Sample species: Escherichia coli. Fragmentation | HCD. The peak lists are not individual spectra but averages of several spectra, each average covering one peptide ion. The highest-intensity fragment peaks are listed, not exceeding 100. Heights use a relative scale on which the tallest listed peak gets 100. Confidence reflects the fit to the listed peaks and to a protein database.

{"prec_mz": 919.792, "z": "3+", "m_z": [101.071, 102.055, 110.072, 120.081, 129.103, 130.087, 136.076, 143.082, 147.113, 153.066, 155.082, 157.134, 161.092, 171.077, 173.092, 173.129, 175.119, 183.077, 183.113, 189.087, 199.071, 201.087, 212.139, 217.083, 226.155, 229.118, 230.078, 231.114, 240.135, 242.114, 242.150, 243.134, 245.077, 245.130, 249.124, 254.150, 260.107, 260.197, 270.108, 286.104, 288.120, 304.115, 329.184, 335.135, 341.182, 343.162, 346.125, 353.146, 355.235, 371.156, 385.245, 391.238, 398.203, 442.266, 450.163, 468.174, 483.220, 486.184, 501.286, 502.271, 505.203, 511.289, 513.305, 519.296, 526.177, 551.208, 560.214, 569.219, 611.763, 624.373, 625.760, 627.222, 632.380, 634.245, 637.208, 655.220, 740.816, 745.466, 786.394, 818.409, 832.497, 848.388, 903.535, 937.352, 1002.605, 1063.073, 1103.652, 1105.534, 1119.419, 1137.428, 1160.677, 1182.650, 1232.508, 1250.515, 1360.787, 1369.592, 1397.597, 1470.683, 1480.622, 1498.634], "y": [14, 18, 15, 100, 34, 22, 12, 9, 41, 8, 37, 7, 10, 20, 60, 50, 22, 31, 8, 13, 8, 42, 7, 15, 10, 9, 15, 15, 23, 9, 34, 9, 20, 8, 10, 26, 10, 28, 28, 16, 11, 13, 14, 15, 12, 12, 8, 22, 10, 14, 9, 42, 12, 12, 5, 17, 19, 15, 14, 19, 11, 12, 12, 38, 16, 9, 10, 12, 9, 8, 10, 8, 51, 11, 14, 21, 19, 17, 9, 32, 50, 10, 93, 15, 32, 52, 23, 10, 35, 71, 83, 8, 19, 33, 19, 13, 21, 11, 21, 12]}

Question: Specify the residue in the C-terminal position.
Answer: Lysine (K)

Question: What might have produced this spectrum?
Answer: EASTDEPGVNDLFTVGTVASILQMLK, carrying a sodium ion in place of a proton (+21.982 Da) at an undetermined site
Match confidence: 99%

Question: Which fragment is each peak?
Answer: 147.113 y1, 260.197 y2, 391.238 y3, 519.296 y4, 632.380 y5, 745.466 y6, 832.497 y7, 903.535 y8, 1002.605 y9, 1103.652 y10, 1160.677 y11, 1360.787 y13, 201.087 b2, 288.120 b3, 526.177 b5, 655.220 b6, 1137.428 b11, 1250.515 b12, 1397.597 b13, 1498.634 b14, 129.103 y1-H2O, 130.087 y1-NH3, 501.286 y4-H2O, 502.271 y4-NH3, 183.077 b2-H2O, 270.108 b3-H2O, 371.156 b4-H2O, 637.208 b6-H2O, 1119.419 b11-H2O, 1232.508 b12-H2O, 1480.622 b14-H2O, 102.055 a1, 173.092 a2, 627.222 a6, 1369.592 a13, 155.082 int PG, 161.092 int ST-CO, 171.077 int ST-H2O, 189.087 int ST, 229.118 int DL, 230.078 int ND, 231.114 int FT-H2O, 242.150 int LQ, 245.130 int ML, 249.124 int FT, 254.150 int PGV, 260.107 int QM, 329.184 int GTVA, 343.162 int NDL, 355.235 int ILQ, 385.245 int ASIL, 442.266 int SILQ, 483.220 int PGVND, 101.071 imm(Q), 120.081 imm(F)

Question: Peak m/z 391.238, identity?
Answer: The peak at m/z 391.238 comes from y3, that is, the last 3 residues (MLK), charge 1+.